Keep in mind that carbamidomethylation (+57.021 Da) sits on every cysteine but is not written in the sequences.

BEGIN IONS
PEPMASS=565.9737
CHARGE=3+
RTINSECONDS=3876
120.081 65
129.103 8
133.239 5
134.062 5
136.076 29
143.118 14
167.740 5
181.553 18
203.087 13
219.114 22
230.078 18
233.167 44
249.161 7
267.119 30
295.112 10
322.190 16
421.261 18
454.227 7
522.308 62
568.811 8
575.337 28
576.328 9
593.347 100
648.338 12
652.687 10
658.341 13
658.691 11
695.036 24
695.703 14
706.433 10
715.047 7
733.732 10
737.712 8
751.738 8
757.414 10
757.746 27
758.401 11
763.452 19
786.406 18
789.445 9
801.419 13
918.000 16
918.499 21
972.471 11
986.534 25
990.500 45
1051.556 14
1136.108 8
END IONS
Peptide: DNLKISDFGLATVFR
Estimated confidence: almost certain, 99%
Modified residues: none
Error: +0.1 ppm
Bonds covered: 8 of 14
Neutral mass: 1694.899 Da
Annotated peaks:
  120.081 Imm-F
  230.078 b2
  322.190 y2
  421.261 y3
  522.308 y4
  575.337 y5-H2O
  593.347 y5
  706.433 y6
  763.452 y7
  786.406 b7
  990.500 b9

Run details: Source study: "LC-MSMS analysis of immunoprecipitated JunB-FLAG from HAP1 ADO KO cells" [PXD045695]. The sample was taken from Homo sapiens. The sample: strain: HAP1; material: cells; genotype: ADO knockout, transfected with JUNB-FLAG plasmid; health: chronic myelogenous leukemia derived cell line; treatment: non-targeting control siRNA; dose: 25 nM siRNA; medium: IMDM; extract: JUNB-FLAG immunoprecipitation (Flag-Trap), Arg-C digest. Instrument: Orbitrap Eclipse (fragmentation by HCD).